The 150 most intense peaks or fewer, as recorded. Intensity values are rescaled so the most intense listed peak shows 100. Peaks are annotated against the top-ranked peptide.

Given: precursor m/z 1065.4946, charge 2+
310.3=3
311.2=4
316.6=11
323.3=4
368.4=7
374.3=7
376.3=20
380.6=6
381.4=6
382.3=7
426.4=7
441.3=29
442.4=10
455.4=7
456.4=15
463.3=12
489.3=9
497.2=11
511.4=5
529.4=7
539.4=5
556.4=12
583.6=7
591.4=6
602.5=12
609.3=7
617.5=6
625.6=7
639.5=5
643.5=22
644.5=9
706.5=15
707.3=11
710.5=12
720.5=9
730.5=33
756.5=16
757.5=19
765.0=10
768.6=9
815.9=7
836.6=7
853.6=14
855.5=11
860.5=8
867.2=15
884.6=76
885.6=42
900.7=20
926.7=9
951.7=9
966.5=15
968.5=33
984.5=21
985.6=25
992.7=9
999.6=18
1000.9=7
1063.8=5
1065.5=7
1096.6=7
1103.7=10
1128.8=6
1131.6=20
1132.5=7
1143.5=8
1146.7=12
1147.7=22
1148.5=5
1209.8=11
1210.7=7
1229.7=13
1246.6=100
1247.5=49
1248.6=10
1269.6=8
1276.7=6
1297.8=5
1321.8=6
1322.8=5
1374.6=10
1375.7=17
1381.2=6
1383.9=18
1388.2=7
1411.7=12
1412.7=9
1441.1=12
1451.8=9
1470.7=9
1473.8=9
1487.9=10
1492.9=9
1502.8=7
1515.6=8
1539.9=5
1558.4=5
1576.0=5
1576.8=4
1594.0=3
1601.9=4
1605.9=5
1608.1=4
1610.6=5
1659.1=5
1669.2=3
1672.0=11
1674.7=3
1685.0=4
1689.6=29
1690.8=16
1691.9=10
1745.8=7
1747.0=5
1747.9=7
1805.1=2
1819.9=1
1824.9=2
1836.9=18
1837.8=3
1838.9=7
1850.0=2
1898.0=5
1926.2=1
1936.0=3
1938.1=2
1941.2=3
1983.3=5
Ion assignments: 441.3 = y3, 442.4 = y3 M+1, 455.4 = a4, 539.4 = y4-17, 556.4 = y4, 639.5 = b5, 643.5 = y5, 644.5 = y5 M+1, 756.5 = y6, 855.5 = b7, 884.6 = y7, 885.6 = y7 M+1, 926.7 = y15(2+), 966.5 = b8-18, 984.5 = b8, 992.7 = b16(2+), 999.6 = y8, 1128.8 = y9-18, 1131.6 = b9, 1132.5 = b9 M+1, 1146.7 = y9, 1246.6 = b10, 1247.5 = b10 M+1, 1374.6 = b11, 1470.7 = b12-17, 1473.8 = y12-18, 1487.9 = b12, 1819.9 = b15-17, 1836.9 = b15, 1837.8 = b15 M+1
Possible peptides:
1. YDGFRESEFDKLSDFFK | 99%
Mods: none
Molecular formula: C99H136N22O31
Explained intensity: 40%
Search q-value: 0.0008
From protein: FACT complex subunit SSRP1 (SSRP1, Q04678)
Taxon: Gallus gallus
Neutral mass: 2128.975 Da

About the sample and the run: organism=Gallus gallus. Digestion protease: trypsin. The instrument in this experiment was LTQ Orbitrap Velos. MS2 resolution: low (0.5 m/z tolerance).